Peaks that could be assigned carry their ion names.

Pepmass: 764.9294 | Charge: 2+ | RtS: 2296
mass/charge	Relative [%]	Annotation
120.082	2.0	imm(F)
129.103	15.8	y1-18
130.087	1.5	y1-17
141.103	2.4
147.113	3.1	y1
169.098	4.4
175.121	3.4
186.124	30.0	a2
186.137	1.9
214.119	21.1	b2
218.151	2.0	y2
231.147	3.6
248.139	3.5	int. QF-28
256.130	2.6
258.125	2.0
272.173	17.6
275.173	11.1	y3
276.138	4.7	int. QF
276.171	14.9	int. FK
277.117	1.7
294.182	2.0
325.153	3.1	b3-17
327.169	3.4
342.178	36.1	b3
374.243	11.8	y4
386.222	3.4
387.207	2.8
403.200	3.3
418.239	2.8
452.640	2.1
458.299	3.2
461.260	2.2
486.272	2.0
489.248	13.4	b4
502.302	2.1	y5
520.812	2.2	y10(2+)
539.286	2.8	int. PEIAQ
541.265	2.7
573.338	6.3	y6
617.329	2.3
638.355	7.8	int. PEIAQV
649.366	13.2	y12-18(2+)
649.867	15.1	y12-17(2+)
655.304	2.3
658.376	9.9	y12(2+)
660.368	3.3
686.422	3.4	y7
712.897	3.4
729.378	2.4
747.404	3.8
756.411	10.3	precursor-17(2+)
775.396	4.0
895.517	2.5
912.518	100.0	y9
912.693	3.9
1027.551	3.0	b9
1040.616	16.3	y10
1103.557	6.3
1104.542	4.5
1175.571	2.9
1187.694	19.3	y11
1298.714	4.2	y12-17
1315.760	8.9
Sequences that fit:
* NVQFKPEIAQVGAK (prob. 0.99)
Modifications: none | Theoretical neutral mass: 1527.8409 Da | Error: +2.2 ppm | Share of listed intensity explained: 76% | Backbone bonds with an ion: 11 of 13 | Protein: Transmembrane protein 25 (TMEM25, Q86YD3) | Neutral mass: 1527.844 Da | Residues the ladder does not order: N1-V2, P6-E7

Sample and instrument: Species: Homo sapiens. The data were collected using HCD fragmentation.